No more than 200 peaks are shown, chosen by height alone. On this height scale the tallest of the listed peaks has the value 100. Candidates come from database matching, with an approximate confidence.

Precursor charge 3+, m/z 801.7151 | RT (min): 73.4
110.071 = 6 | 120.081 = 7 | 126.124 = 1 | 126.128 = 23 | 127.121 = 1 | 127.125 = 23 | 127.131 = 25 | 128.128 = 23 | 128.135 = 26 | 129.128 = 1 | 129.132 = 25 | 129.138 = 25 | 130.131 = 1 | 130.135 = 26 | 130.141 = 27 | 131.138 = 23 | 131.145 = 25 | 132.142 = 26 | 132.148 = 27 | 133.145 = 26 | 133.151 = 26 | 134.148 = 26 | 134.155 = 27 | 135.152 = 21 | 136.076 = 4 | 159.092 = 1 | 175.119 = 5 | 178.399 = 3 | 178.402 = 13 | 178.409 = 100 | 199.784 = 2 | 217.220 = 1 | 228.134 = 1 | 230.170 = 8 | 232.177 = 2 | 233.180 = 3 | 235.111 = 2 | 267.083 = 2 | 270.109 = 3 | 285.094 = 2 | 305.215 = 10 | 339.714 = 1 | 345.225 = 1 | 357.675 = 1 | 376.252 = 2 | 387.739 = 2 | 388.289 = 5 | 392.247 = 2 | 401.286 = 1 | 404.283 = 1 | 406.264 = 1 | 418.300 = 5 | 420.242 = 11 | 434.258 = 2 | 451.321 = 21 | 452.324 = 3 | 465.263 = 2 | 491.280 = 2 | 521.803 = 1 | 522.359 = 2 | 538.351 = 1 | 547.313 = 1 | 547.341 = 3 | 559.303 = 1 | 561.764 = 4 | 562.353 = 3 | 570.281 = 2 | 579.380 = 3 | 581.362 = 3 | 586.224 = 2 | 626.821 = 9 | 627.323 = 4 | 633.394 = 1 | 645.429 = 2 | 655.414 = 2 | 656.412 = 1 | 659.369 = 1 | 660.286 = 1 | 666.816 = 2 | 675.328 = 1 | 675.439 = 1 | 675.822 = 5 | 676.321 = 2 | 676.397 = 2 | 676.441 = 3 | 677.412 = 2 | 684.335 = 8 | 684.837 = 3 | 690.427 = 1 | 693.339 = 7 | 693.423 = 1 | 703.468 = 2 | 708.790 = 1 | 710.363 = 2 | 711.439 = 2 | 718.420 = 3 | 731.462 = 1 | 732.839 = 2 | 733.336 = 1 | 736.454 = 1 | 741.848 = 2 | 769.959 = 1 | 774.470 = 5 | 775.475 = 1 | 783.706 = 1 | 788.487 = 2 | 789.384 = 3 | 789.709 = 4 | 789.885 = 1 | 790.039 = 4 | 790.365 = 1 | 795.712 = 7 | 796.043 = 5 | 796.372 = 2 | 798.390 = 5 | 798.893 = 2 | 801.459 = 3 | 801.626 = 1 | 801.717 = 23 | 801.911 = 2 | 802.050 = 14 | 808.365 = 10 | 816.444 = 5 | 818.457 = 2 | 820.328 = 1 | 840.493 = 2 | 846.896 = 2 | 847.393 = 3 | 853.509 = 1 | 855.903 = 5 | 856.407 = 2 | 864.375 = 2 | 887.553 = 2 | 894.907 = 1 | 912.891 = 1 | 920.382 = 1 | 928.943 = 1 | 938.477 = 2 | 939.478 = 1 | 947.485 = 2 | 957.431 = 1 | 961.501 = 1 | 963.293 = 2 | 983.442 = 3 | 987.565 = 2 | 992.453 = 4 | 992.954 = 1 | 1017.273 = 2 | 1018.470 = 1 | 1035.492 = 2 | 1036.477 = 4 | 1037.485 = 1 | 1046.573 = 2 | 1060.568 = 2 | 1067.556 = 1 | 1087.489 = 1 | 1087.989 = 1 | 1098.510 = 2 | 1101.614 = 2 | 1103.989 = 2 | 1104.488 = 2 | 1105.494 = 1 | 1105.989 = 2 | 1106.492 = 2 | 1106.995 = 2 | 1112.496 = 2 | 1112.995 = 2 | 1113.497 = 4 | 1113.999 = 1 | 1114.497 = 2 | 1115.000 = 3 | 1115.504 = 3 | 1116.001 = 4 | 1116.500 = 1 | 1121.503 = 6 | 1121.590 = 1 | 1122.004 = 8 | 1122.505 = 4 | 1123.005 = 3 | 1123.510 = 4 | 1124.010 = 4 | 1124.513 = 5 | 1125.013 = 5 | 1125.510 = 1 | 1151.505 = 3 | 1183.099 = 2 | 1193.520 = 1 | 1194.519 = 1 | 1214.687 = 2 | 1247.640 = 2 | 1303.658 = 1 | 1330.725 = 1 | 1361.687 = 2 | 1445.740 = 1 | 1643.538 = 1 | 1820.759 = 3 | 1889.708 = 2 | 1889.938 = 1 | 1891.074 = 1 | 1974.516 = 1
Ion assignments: nothing assigned
Interpretation: no reliable match

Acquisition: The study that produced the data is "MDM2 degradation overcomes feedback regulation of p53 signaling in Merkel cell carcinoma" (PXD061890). Taxonomy: Homo sapiens. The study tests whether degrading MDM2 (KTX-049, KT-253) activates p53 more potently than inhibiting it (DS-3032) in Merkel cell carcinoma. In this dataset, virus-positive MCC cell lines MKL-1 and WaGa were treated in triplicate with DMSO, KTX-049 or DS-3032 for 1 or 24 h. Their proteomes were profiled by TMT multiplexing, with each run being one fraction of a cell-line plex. The proteins underwent trypsin digestion. Instrument: Orbitrap Fusion Lumos, HCD.